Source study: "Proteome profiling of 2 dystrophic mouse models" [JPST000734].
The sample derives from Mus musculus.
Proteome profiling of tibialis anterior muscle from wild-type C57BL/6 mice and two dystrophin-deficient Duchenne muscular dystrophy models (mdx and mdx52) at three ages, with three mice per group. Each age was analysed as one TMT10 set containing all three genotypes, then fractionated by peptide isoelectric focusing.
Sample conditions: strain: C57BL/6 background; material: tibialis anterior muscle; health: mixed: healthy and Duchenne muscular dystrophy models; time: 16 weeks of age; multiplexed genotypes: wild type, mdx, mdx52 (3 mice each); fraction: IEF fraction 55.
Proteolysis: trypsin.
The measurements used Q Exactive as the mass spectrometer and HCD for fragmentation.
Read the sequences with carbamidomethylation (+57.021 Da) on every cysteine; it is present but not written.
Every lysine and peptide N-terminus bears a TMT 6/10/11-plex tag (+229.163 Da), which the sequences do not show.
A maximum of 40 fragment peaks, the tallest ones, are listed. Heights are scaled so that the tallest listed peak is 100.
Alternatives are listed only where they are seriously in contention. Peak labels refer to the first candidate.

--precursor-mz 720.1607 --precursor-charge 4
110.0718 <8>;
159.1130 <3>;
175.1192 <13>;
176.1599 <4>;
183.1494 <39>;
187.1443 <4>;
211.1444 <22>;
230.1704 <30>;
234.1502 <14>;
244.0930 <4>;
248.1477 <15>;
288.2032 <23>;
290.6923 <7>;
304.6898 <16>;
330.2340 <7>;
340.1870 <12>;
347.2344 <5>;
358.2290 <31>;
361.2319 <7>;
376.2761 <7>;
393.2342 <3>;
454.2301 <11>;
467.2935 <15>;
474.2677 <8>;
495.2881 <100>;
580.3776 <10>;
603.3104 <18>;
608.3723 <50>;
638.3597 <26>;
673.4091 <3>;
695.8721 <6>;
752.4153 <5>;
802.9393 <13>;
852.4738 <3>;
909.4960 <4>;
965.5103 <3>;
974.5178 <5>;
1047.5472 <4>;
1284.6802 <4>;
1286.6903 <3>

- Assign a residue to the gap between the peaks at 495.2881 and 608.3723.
  The interval measures 113.0842 and matches leucine or isoleucine (L/I), residue mass 113.0841.

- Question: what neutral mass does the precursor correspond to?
  The calculation (m/z − 1.00728) × 4 returns 2876.614 Da.

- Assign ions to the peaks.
  imm. H = 110.0718, y1 = 175.1192, int. IP-CO = 183.1494, int. IP = 211.1444, cleaved tag = 230.1704, int. EN = 244.0930, b2^2 = 248.1477, y2 = 288.2032, b3^2 = 304.6898, a1 = 330.2340, int. PLE = 340.1870, b1 = 358.2290, b4^2 = 361.2319, int. PLEN = 454.2301, a2 = 467.2935, y4 = 474.2677, b2 = 495.2881, a3 = 580.3776, y5 = 603.3104, b3 = 608.3723, y9^2 = 638.3597, int. DSIK = 673.4091, y10^2 = 695.8721, y11^2 = 752.4153, y12^2 = 802.9393, y13^2 = 852.4738, y14^2 = 909.4960, y15-NH3^2 = 965.5103

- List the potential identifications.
  QHIIPLENVTIDSIKDEGELR
Est. probability: 99%

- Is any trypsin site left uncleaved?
  missed=1; after K15.

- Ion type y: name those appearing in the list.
  y1, y2, y4, y5, y9, y10, y11, y12, y13 and y14.

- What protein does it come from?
  Pleckstrin homology domain-containing family F member 2 (Plekhf2, Q91WB4), residues 77 to 97.